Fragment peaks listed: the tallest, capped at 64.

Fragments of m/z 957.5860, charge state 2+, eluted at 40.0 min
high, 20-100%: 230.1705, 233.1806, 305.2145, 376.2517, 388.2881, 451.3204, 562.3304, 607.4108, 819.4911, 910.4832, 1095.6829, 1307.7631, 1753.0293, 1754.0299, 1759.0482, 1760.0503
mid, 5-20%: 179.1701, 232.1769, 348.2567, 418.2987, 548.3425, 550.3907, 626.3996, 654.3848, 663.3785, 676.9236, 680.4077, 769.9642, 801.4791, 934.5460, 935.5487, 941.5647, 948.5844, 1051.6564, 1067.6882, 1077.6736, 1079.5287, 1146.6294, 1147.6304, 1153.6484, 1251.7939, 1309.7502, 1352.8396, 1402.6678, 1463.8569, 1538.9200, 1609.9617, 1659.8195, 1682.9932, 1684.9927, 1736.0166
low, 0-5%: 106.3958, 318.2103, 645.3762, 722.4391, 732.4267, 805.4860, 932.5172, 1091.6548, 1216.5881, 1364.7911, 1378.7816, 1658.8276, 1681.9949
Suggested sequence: [TMTpro]-AWTK[TMTpro]PDGVK[TMTpro] - firm
Modified residues: a TMTpro tag on the N-terminus, a TMTpro tag on K4 and a TMTpro tag on K9
Chemical formula: C70[13C]21H147N15[15N]6O22
Monoisotopic mass: 1913.1556 Da
Precursor mass error: +1.0 ppm
Cleavages seen: 8 of 8
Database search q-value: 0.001
From protein: Transcription elongation regulator 1 (TCERG1, O14776)
Position in protein: 158-166
Precursor neutral mass: 1913.157 Da
Termini: one end was not made by the enzyme
Residues the ladder does not order: none
Annotated peaks:
- intact tag, 305.21
- a1, 348.26
- b1, 376.25
- y1, 451.32
- b4^2, 548.34
- y2, 550.39
- b2, 562.33
- y3, 607.41
- y6^2, 626.40
- b6^2, 654.38
- b3, 663.38
- y7^2, 676.92
- y4, 722.44
- b8^2, 732.43
- y8^2, 769.96
- y5-H2O, 801.48
- y5, 819.49
- prec-H2O^2, 948.58
- a4, 1067.69
- b4-H2O, 1077.67
- b4, 1095.68
- y6, 1251.79
- b6, 1307.76
- y7, 1352.84
- b7, 1364.79
- b8, 1463.86
- y8, 1538.92

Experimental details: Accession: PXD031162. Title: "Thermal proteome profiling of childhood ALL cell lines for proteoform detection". This one is from Homo sapiens. Sample details: material: cells; health: childhood B cell precursor acute lymphoblastic leukemia; extract: soluble protein after heat treatment; fraction: 55. The protease here was trypsin. Fragmentation by HCD; spectra measured on Q Exactive HF.